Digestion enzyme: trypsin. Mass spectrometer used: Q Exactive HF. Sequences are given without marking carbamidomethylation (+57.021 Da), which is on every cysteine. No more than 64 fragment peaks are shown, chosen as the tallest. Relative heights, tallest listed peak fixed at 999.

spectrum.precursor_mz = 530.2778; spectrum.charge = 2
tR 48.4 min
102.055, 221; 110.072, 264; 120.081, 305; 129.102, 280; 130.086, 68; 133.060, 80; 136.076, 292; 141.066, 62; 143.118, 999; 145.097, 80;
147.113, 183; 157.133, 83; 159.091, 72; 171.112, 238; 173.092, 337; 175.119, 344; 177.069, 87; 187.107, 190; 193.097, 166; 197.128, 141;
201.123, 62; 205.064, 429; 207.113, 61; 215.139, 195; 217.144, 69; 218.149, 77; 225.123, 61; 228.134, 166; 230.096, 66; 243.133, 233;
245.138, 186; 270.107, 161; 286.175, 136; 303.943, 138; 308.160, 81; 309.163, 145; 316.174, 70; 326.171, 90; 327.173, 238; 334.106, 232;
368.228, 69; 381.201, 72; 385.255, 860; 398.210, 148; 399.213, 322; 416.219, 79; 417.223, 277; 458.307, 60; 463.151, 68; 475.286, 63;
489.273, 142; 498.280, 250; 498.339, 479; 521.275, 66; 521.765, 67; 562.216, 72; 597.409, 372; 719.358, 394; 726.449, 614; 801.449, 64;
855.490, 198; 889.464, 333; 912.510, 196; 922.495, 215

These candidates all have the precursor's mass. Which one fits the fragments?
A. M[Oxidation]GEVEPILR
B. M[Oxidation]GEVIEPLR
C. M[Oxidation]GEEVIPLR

C fits best. How many b and y ions match? 8 for A, 7 for B and 11 for C.

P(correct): 99%
Peak identities: 102.055 E immonium, 141.066 b2-CH4SO, 175.119 y1, 177.069 a2, 205.064 b2, 270.107 b3-CH4SO, 334.106 b3, 368.228 y3-NH3, 385.255 y3, 463.151 b4, 498.280 parent-CH4SO 2+, 498.339 y4, 521.275 parent-H2O 2+, 521.765 parent-NH3 2+, 562.216 b5, 597.409 y5, 726.449 y6, 855.490 y7, 912.510 y8